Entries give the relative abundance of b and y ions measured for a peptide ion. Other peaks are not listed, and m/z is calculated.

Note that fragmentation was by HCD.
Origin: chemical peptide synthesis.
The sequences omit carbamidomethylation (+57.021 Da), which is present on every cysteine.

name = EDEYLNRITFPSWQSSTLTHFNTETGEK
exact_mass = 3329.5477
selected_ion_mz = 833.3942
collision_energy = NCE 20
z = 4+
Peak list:
147.113 = 0.02 y(1), 245.077 = 0.07 b(2), 374.119 = 0.06 b(3), 434.225 = 0.01 y(4), 460.709 = 0.03 b(7)²⁺
517.251 = 0.03 b(8)²⁺, 531.746 = 0.01 y(9)²⁺, 537.183 = 0.02 b(4), 563.267 = 0.01 y(5), 567.775 = 0.10 b(9)²⁺
582.270 = 0.03 y(10)²⁺, 622.627 = 0.10 y(16)³⁺, 641.309 = 0.08 b(10)²⁺, 650.267 = 0.02 b(5), 683.989 = 1.00 y(18)³⁺
689.336 = 0.02 y(12)²⁺, 689.836 = 0.04 b(11)²⁺, 732.852 = 0.10 y(13)²⁺, 733.011 = 0.22 y(19)³⁺, 733.352 = 0.36 b(12)²⁺
776.368 = 0.33 y(14)²⁺, 804.389 = 0.03 y(21)³⁺, 826.391 = 0.03 b(13)²⁺, 840.397 = 0.22 y(15)²⁺, 856.422 = 0.03 y(22)³⁺
894.437 = 0.13 y(23)³⁺, 925.426 = 0.04 y(8), 932.131 = 0.15 y(24)³⁺, 933.437 = 0.17 y(16)²⁺, 933.936 = 0.19 b(15)²⁺
976.953 = 0.15 y(17)²⁺, 977.453 = 0.18 b(16)²⁺, 986.486 = 0.09 y(25)³⁺, 1025.479 = 0.86 y(18)²⁺, 1029.500 = 0.10 y(26)³⁺
1033.495 = 0.04 b(8), 1067.842 = 0.02 y(27)³⁺, 1099.013 = 0.18 y(19)²⁺, 1134.543 = 0.11 b(9), 1149.537 = 0.08 y(20)²⁺
1281.611 = 0.19 b(10), 1465.696 = 0.02 b(12)
END

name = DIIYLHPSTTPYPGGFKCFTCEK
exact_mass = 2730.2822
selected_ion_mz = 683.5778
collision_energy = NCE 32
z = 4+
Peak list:
147.113 = 0.27 y(1), 229.118 = 0.46 b(2), 665.800 = 0.88 y(11)²⁺, 705.320 = 0.17 y(18)³⁺, 795.858 = 0.30 y(13)²⁺
797.370 = 0.22 y(20)³⁺, 835.064 = 0.40 y(21)³⁺, 844.333 = 0.17 y(6), 880.438 = 0.09 b(16)²⁺, 896.905 = 0.08 y(15)²⁺
940.421 = 0.26 y(16)²⁺, 972.428 = 0.13 y(7), 988.948 = 1.00 y(17)²⁺, 1057.477 = 0.12 y(18)²⁺, 1330.592 = 0.33 y(11)
1590.708 = 0.14 y(13)
END

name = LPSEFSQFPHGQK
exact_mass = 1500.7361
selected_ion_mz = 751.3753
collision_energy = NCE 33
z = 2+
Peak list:
147.113 = 0.14 y(1), 211.144 = 0.20 b(2), 275.171 = 0.04 y(2), 298.176 = 0.07 b(3), 332.193 = 0.36 y(3)
427.219 = 0.15 b(4), 469.252 = 0.24 y(4), 538.270 = 0.03 y(9)²⁺, 566.305 = 1.00 y(5), 574.287 = 0.05 b(5)
602.791 = 0.03 y(10)²⁺, 646.307 = 0.10 y(11)²⁺, 678.323 = 0.05 b(12)²⁺, 694.833 = 0.38 y(12)²⁺, 713.373 = 0.33 y(6)
789.378 = 0.04 b(7), 841.432 = 0.11 y(7), 928.464 = 0.47 y(8), 936.446 = 0.03 b(8), 1033.499 = 0.02 b(9)
1075.532 = 0.35 y(9), 1170.558 = 0.02 b(10), 1204.575 = 0.15 y(10), 1291.607 = 0.44 y(11), 1388.659 = 0.11 y(12)
END

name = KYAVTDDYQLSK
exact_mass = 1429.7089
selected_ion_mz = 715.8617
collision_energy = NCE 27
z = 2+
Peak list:
147.113 = 0.12 y(1), 234.145 = 0.35 y(2), 292.166 = 0.29 b(2), 347.229 = 0.19 y(3), 363.203 = 0.16 b(3)
462.271 = 0.26 b(4), 475.287 = 0.07 y(4), 478.722 = 0.01 b(8)²⁺, 534.764 = 0.01 y(9)²⁺, 542.751 = 0.06 b(9)²⁺
563.319 = 0.07 b(5), 599.293 = 0.02 b(10)²⁺, 638.351 = 0.27 y(5), 642.809 = 0.04 b(11)²⁺, 651.814 = 0.04 y(11)²⁺
678.346 = 0.12 b(6), 753.378 = 0.18 y(6), 793.373 = 0.21 b(7), 868.405 = 0.22 y(7), 956.436 = 0.09 b(8)
969.452 = 0.80 y(8), 1068.521 = 0.43 y(9), 1084.495 = 0.19 b(9), 1139.558 = 1.00 y(10), 1197.579 = 0.19 b(10)
1284.611 = 0.09 b(11), 1302.621 = 0.72 y(11)
END

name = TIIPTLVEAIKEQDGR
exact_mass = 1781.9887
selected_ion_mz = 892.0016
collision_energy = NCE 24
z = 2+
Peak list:
175.119 = 0.02 y(1), 215.139 = 0.21 b(2), 232.140 = 0.09 y(2), 328.223 = 0.07 b(3), 604.269 = 0.03 y(5)
639.408 = 0.03 b(6), 728.394 = 1.00 y(13)²⁺, 732.363 = 0.03 y(6), 784.936 = 0.24 y(14)²⁺, 845.448 = 0.02 y(7)
916.485 = 0.02 y(8), 1045.527 = 0.08 y(9), 1144.596 = 0.08 y(10), 1257.680 = 0.05 y(11), 1455.780 = 0.19 y(13)
END

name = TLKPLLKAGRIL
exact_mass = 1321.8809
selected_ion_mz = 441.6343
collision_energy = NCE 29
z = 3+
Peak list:
132.102 = 0.03 y(1), 215.139 = 0.11 b(2), 245.186 = 0.01 y(2), 265.176 = 0.02 y(5)²⁺, 329.224 = 0.13 y(6)²⁺
343.234 = 0.01 b(3), 385.766 = 0.03 y(7)²⁺, 397.779 = 0.01 b(7)²⁺, 401.287 = 0.01 y(3), 433.297 = 0.02 b(8)²⁺
440.287 = 0.01 b(4), 442.308 = 0.15 y(8)²⁺, 458.309 = 0.19 y(4), 490.834 = 0.67 y(9)²⁺, 529.346 = 0.67 y(5)
553.371 = 0.10 b(5), 554.882 = 1.00 y(10)²⁺, 611.424 = 0.08 y(11)²⁺, 657.441 = 0.24 y(6), 666.455 = 0.10 b(6)
770.525 = 0.11 y(7), 883.609 = 0.04 y(8), 980.661 = 0.06 y(9)
END

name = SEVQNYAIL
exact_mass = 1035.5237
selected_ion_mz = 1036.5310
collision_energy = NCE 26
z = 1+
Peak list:
217.082 = 0.14 b(2), 245.186 = 0.03 y(2), 316.150 = 0.13 b(3), 444.209 = 0.16 b(4), 479.286 = 0.03 y(4)
558.252 = 0.34 b(5), 593.329 = 0.05 y(5), 721.315 = 0.87 b(6), 792.352 = 1.00 b(7), 905.436 = 0.73 b(8)
END

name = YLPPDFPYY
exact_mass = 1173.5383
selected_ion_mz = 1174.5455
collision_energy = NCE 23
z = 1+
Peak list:
277.155 = 0.01 b(2), 345.145 = 0.01 y(2), 374.207 = 0.01 b(3), 442.197 = 0.02 y(3), 471.260 = 0.01 b(4)
586.287 = 0.01 b(5), 589.266 = 0.03 y(4), 733.356 = 0.15 b(6), 801.345 = 0.02 y(6), 830.408 = 0.01 b(7)
898.398 = 1.00 y(7), 993.472 = 0.02 b(8), 1011.482 = 0.01 y(8)
END

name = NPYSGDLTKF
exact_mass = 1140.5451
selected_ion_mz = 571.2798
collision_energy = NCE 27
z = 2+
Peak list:
166.086 = 0.21 y(1), 212.103 = 0.16 b(2), 294.181 = 0.29 y(2), 375.166 = 0.27 b(3), 395.229 = 0.15 y(3)
462.198 = 0.08 b(4), 465.732 = 0.10 y(8)²⁺, 488.740 = 0.03 b(9)²⁺, 508.313 = 0.15 y(4), 514.258 = 1.00 y(9)²⁺
623.340 = 0.07 y(5), 634.247 = 0.06 b(6), 680.361 = 0.38 y(6), 747.331 = 0.07 b(7), 767.393 = 0.83 y(7)
848.378 = 0.13 b(8), 930.457 = 0.42 y(8), 976.473 = 0.03 b(9), 1027.510 = 0.05 y(9)
END

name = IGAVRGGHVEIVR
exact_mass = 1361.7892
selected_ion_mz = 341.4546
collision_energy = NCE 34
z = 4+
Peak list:
171.113 = 0.03 b(2), 175.119 = 0.44 y(1), 242.150 = 0.01 b(3), 274.187 = 0.14 y(2), 308.195 = 0.01 y(5)²⁺
374.556 = 0.01 y(10)³⁺, 374.714 = 0.01 b(8)²⁺, 376.724 = 0.04 y(6)²⁺, 387.271 = 0.46 y(3), 398.235 = 0.03 y(11)³⁺
405.235 = 0.01 y(7)²⁺, 417.242 = 0.14 y(12)³⁺, 433.746 = 0.04 y(8)²⁺, 488.770 = 0.01 b(10)²⁺, 511.796 = 0.03 y(9)²⁺
516.314 = 1.00 y(4), 561.331 = 0.08 y(10)²⁺, 596.849 = 0.01 y(11)²⁺, 615.382 = 0.43 y(5), 625.360 = 0.02 y(12)²⁺
752.441 = 0.01 y(6), 809.463 = 0.01 y(7), 866.484 = 0.02 y(8)
END

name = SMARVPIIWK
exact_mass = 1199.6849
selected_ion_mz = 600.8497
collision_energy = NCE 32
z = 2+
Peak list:
147.113 = 0.33 y(1), 219.080 = 0.03 b(2), 321.673 = 0.08 b(6)²⁺, 333.192 = 0.46 y(2), 378.215 = 0.02 b(7)²⁺
434.757 = 0.02 b(8)²⁺, 446.218 = 0.07 b(4), 446.276 = 0.06 y(3), 527.797 = 0.03 b(9)²⁺, 545.286 = 0.07 b(5)
656.413 = 0.05 y(5), 755.423 = 0.47 b(7), 868.507 = 1.00 b(8), 982.620 = 0.02 y(8), 1054.587 = 0.22 b(9)
END